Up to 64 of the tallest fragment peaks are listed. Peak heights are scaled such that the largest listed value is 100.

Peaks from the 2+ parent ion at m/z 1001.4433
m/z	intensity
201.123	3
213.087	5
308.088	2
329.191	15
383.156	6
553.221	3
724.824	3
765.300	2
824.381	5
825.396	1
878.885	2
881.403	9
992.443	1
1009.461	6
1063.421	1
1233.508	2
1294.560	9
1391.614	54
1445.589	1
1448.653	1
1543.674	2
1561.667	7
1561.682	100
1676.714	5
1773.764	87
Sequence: DIPDP[+15.9949]GPP[+15.9949]GDQGPP[+15.9949]GP[+15.9949]DGPR
Reliability: unlikely, 35%
Not ruled out: DIPDP[+15.9949]GPP[+15.9949]GDQGP[+15.9949]P[+15.9949]GPDGPR (unlikely, 35%)
Peak identities (top candidate): 329.191 = y3, 824.381 = y8, 881.403 = y9, 1009.461 = y10, 1294.560 = y13, 1391.614 = y14, 1448.653 = y15, 724.824 = y15++, 1561.682 = y16, 1676.714 = y17, 1773.764 = y18, 1445.589 = b15, 1543.674 = y16-H2O, 878.885 = y18-NH3++, 201.123 = a2, 992.443 = prec-H2O++, 213.087 = int. PD, 383.156 = int. PDP[+15.9949]G, 553.221 = int. P[+15.9949]GPP[+15.9949]GD

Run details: Origin (species): Homo sapiens. Experimental condition: material: kidney glomeruli (laser-microdissected, FFPE biopsy); clinical group: control (time zero kidney transplant). Cleavage enzyme: trypsin. Source instrument: Q Exactive.